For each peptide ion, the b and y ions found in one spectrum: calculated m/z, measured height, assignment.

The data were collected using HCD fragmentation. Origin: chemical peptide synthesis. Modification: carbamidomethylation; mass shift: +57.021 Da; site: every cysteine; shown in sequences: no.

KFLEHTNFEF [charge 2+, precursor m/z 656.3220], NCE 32
166.086	928	y1
276.171	161	b2
295.129	143	y2
328.182	89	b5 2+
378.706	107	b6 2+
389.255	161	b3
435.727	999	b7 2+
442.197	89	y3
509.261	803	b8 2+
518.297	178	b4
573.783	838	b9 2+
655.356	500	b5
657.288	54	y5
756.404	285	b6
794.347	268	y6
870.447	535	b7
923.389	54	y7
1017.515	500	b8
1036.473	214	y8
1146.558	339	b9
1183.542	232	y9

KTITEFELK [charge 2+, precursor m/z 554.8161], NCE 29
147.113	239	y1
230.150	146	b2
260.197	333	y2
343.234	42	b3
536.308	114	y4
665.350	52	y5
766.398	385	y6
849.435	354	b7
879.482	635	y7
962.519	260	b8
980.530	999	y8

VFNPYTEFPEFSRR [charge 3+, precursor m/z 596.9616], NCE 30
175.119	30	y1
247.144	160	b2
361.187	50	b3
396.212	20	y6 2+
469.746	60	y7 2+
534.267	40	y8 2+
565.320	10	y4
584.791	130	y9 2+
666.323	110	y10 2+
714.849	999	y11 2+
771.870	639	y12 2+
791.416	20	y6
845.405	140	y13 2+
851.393	70	b7
938.484	10	y7

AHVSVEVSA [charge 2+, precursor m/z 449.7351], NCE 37
177.087	999	y2
209.103	867	b2
308.172	676	b3
395.204	264	b4
494.272	162	b5
623.315	691	b6
722.383	88	b7

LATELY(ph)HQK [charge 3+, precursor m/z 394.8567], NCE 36
147.113	999	y1
185.128	220	b2
275.171	220	y2
384.676	80	y5 2+
412.230	529	y3
655.260	629	y4
768.344	609	y5
897.387	80	y6

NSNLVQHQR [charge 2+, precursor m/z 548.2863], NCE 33
175.119	220	y1
202.082	639	b2
303.178	270	y2
316.125	310	b3
334.185	80	y5 2+
390.727	100	y6 2+
429.209	300	b4
440.236	440	y3
447.749	230	y7 2+
491.265	290	y8 2+
528.278	30	b5
568.295	979	y4
667.363	999	y5
780.448	430	y6
793.395	40	b7
894.490	410	y7
921.454	20	b8
981.522	70	y8